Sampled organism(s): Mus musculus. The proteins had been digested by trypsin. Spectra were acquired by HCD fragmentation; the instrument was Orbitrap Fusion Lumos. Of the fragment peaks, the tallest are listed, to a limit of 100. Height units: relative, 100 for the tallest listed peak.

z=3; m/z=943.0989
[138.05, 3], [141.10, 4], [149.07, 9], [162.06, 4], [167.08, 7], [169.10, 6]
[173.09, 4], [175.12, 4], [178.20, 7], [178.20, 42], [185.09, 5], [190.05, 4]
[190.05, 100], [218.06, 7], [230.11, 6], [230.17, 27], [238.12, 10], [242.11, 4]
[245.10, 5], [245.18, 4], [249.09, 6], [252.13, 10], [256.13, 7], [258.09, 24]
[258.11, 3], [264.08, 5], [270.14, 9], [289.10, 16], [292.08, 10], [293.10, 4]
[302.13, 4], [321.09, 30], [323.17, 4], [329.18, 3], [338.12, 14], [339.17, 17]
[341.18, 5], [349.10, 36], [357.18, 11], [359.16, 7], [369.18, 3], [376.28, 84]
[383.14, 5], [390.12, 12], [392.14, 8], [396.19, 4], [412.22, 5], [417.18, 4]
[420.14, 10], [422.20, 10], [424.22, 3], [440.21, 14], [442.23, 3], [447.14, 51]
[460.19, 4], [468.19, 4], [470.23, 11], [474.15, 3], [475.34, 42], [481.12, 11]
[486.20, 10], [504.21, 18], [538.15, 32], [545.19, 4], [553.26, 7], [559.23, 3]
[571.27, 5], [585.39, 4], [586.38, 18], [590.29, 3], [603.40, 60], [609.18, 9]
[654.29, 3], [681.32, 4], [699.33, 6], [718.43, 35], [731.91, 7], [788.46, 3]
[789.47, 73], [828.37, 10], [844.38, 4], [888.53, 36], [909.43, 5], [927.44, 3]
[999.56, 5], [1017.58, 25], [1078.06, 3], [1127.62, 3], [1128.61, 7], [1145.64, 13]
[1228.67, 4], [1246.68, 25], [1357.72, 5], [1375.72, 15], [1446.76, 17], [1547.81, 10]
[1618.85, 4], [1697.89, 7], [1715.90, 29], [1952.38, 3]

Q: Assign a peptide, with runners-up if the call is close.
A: (ac)-M(ox)MC(cam)GAPSATM(ox)PATAETQEVADQVK(tmt)
Assignment confidence: 0.95
Alternative assignments: none

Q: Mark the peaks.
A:
* 141.10 = internal-AP-CO
* 162.06 = a1
* 167.08 = internal-PS-H2O
* 169.10 = internal-AP
* 173.09 = internal-AT
* 185.09 = internal-PS
* 190.05 = b1
* 218.06 = internal-C(cam)G
* 230.11 = internal-TQ
* 230.17 = intact tag
* 238.12 = internal-APS-H2O
* 245.10 = internal-M(ox)P
* 249.09 = internal-TM(ox)
* 252.13 = internal-PAT-H2O
* 256.13 = internal-APS
* 258.11 = internal-QE
* 264.08 = internal-MC(cam)-CO
* 270.14 = internal-PAT
* 289.10 = internal-C(cam)GA
* 292.08 = internal-MC(cam)
* 293.10 = a2
* 302.13 = internal-TAE
* 321.09 = b2
* 339.17 = internal-QEV-H2O
* 341.18 = internal-PATA
* 349.10 = internal-MC(cam)G
* 357.18 = internal-QEV
* 359.16 = internal-ETQ
* 376.28 = y1
* 417.18 = internal-ATM(ox)P
* 420.14 = internal-MC(cam)GA
* 470.23 = internal-PATAE
* 474.15 = b4-CH4SO
* 475.34 = y2
* 481.12 = b3
* 504.21 = internal-PSATM(ox)
* 538.15 = b4
* 545.19 = b5-CH4SO
* 571.27 = internal-PATAET
* 585.39 = y3-H2O
* 586.38 = y3-NH3
* 603.40 = y3
* 609.18 = b5
* 718.43 = y4
* 789.47 = y5
* 888.53 = y6
* 999.56 = y7-H2O
* 1017.58 = y7
* 1127.62 = y8-H2O
* 1128.61 = y8-NH3
* 1145.64 = y8
* 1228.67 = y9-H2O
* 1246.68 = y9
* 1357.72 = y10-H2O
* 1375.72 = y10
* 1446.76 = y11
* 1547.81 = y12
* 1618.85 = y13
* 1697.89 = y14-H2O
* 1715.90 = y14

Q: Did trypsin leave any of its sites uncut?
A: No, none.

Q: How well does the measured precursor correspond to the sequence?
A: Taking 943.0988 as the calculated m/z, the error equals +0.1 ppm.